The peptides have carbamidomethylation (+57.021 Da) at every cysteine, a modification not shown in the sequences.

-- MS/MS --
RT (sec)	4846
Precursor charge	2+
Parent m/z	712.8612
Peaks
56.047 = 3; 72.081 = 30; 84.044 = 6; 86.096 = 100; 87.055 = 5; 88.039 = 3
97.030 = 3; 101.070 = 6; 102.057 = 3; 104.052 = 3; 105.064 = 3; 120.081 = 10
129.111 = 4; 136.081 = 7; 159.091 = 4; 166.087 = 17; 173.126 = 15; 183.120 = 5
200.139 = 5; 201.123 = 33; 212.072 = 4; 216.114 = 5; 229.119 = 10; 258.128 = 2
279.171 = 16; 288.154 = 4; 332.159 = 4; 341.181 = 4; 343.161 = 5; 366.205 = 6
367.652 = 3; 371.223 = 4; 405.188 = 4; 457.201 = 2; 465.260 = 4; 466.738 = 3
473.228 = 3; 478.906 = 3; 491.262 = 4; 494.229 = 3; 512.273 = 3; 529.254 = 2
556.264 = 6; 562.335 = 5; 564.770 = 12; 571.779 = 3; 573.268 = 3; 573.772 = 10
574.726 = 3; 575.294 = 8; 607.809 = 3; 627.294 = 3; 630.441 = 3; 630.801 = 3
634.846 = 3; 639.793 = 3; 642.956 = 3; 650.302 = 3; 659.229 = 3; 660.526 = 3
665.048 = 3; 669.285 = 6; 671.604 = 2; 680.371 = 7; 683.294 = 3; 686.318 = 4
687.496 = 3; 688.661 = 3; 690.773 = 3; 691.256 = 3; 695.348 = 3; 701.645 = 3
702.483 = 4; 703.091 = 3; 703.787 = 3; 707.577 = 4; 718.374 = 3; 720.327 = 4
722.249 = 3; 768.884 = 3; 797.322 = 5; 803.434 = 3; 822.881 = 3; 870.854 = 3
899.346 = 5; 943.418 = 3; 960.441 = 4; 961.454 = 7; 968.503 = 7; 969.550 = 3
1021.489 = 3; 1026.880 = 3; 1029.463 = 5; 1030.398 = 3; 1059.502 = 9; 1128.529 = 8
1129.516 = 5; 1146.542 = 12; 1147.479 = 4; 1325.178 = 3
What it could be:
1) DINNPDKYVSLF - 0.99
Modifications: none
Chemical formula: C65H97N15O21
Calculated monoisotopic mass: 1423.6983 Da
Explained intensity: 52%
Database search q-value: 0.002
Measured neutral mass: 1423.708 Da
Cleavage: one end was not made by the enzyme
Peak labels: Imm-V 72.08; Imm-L/I 86.10; Imm-N 87.06; a1 88.04; Imm-F 120.08; y1 166.09; a2 201.12; b2 229.12; y2 279.17; int. PDK 341.18; b3 343.16; y3 366.21; b4 457.20; b10-H2O²⁺ 564.77; b10²⁺ 573.77; b6 669.29; b8-NH3 943.42; b8 960.44; y8 968.50; b9 1059.50; b10-H2O 1128.53; b10-NH3 1129.52; b10 1146.54

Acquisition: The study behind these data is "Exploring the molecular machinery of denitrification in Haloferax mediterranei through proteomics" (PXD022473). Species sampled: Haloferax mediterranei ATCC 33500. Sample details: strain: R-4 (ATCC 33500); material: membrane fraction (detergent micelles); genotype: wild type; treatment: anaerobic with 50 mM nitrate (denitrifying); time: 6 days anaerobic incubation; medium: 20% salt water with 0.5% yeast extract; extract: Triton X-100 solubilised membrane proteins; method: reversed-phase peptide LC, positive ESI QTOF, Auto MS/MS. The proteins underwent trypsin digestion. Fragmentation used: CID.